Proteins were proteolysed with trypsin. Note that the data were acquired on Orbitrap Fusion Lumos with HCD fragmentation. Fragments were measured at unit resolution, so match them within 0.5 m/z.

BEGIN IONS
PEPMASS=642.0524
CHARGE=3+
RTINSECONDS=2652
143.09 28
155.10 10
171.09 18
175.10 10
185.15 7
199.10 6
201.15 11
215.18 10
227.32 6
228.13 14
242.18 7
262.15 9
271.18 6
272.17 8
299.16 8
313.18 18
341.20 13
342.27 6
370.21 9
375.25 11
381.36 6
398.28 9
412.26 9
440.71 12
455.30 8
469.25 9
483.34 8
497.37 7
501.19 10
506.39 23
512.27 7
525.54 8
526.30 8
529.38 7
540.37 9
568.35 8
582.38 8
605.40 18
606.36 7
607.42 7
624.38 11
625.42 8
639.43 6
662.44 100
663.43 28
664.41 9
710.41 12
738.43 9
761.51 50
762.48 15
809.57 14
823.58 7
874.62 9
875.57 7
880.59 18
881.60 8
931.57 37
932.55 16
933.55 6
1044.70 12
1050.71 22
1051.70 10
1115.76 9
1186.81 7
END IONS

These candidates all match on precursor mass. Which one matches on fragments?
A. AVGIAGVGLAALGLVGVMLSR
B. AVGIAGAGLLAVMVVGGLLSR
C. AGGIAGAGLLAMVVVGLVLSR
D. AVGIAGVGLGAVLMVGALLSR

AVGIAGVGLAALGLVGVMLSR, labeled A. Ion types: b and y; matched: 24 for A, 14 for B, 5 for C and 13 for D.

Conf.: 0.99
Peaks accounted for: y1+ = 175.10 | y2+ = 262.15 | y3+ = 375.25 | y4+ = 506.39 | y5+ = 605.40 | y6+ = 662.44 | y7+ = 761.51 | y7++ = 381.36 | y8+ = 874.62 | y9+ = 931.57 | y10+ = 1044.70 | y11+ = 1115.76 | y12+ = 1186.81 | b2+ = 171.09 | b3+ = 228.13 | b4+ = 341.20 | b5+ = 412.26 | b6+ = 469.25 | b7+ = 568.35 | b9+ = 738.43 | b10+ = 809.57 | b11+ = 880.59 | b11++ = 440.71 | b12++ = 497.37 | b13+ = 1050.71 | b14++ = 582.38 | a2+ = 143.09 | a7+ = 540.37 | y5+ iso1 = 606.36 | y6+ iso1 = 663.43 | y7+ iso1 = 762.48 | b11+ iso1 = 881.60 | y9+ iso1 = 932.55 | b13+ iso1 = 1051.70